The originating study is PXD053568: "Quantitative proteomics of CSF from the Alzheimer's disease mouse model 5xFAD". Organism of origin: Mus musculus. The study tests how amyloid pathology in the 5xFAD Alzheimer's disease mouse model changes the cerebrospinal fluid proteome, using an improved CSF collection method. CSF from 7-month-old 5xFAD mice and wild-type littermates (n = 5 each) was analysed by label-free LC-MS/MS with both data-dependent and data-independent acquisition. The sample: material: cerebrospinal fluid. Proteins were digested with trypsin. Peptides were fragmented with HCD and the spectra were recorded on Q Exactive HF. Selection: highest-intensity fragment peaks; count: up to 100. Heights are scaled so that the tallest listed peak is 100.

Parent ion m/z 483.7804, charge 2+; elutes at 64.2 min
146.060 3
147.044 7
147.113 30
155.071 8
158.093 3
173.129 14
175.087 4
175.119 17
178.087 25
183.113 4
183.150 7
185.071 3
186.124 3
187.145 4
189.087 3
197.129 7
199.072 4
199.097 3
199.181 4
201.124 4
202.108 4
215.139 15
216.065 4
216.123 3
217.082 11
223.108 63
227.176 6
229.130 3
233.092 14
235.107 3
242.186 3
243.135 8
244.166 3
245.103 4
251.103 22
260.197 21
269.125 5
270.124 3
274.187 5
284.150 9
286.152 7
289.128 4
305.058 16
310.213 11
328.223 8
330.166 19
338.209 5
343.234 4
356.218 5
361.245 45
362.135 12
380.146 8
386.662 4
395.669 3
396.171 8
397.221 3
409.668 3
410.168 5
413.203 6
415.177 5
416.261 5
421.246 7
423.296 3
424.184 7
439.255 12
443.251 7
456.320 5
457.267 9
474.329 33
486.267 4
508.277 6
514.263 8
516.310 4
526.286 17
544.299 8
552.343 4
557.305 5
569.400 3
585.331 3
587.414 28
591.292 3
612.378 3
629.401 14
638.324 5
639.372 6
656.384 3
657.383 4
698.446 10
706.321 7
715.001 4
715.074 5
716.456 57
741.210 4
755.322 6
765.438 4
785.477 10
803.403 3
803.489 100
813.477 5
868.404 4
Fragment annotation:
| m/z | ion |
|---|---|
| 147.113 | y1 +K |
| 260.197 | y2 +L |
| 361.245 | y3 +T |
| 474.329 | y4 +L |
| 587.414 | y5 +I |
| 716.456 | y6 +E |
| 803.489 | y7 +S |
| 251.103 | b2 +YS |
| 380.146 | b3 +E |
| 242.186 | y2-H2O |
| 343.234 | y3-H2O |
| 456.320 | y4-H2O |
| 569.400 | y5-H2O |
| 698.446 | y6-H2O |
| 785.477 | y7-H2O |
| 233.092 | b2-H2O |
| 362.135 | b3-H2O |
| 223.108 | a2 |
| 187.145 | internal LT-CO |
| 189.087 | internal SE-CO |
| 197.129 | internal LT-H2O |
| 199.072 | internal SE-H2O |
| 199.181 | internal IL-CO |
| 215.139 | internal LT |
| 217.082 | internal SE |
| 227.176 | internal IL |
| 243.135 | internal EI |
| 310.213 | internal ILT-H2O |
| 328.223 | internal ILT |
| 330.166 | internal SEI |
| 338.209 | internal EIL-H2O |
| 356.218 | internal EIL |
| 443.251 | internal SEIL |
| 457.267 | internal EILT |
Likeliest peptide: YSEILTLK
Estimated probability: 0.99
Modifications: none; Precursor error: +3.0 ppm; Intensity explained: 61%; Bonds covered: 7 of 7; Species: Mus musculus; Observed mass: 965.546 Da; Cleavage: one end was not made by the enzyme